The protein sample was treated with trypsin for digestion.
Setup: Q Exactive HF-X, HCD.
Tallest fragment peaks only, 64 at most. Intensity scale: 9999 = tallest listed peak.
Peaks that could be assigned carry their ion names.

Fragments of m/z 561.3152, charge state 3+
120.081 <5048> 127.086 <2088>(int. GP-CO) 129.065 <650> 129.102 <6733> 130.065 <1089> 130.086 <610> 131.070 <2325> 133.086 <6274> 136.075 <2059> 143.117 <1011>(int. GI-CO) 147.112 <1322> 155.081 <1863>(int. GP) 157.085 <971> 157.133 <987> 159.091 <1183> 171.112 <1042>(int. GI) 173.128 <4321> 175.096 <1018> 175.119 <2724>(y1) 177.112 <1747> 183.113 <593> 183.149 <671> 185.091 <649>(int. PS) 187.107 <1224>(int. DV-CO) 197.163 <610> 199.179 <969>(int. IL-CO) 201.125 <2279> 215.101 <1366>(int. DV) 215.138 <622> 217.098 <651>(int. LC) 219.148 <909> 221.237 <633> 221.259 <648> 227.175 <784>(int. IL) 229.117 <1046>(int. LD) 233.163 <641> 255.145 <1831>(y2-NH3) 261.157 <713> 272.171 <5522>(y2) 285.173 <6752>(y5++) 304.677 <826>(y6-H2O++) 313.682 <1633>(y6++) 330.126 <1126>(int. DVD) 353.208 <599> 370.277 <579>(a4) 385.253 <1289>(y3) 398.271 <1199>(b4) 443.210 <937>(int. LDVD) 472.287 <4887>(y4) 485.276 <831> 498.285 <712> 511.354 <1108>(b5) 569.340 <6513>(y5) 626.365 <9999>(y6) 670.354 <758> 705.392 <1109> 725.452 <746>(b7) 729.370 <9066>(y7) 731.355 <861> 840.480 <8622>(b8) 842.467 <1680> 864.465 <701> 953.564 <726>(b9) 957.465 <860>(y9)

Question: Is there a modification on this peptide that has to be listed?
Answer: No, there is none to report.

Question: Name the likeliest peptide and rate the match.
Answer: KVGILDVDLCGPSIPR
ID confidence: firm, 99%

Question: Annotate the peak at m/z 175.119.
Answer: That peak, m/z 175.119, is y1: the last residue (R), charge 1+.

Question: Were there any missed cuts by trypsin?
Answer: Number missed: 1, directly after K1.

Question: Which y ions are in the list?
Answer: y1, y2, y3, y4, y5, y6, y7 and y9.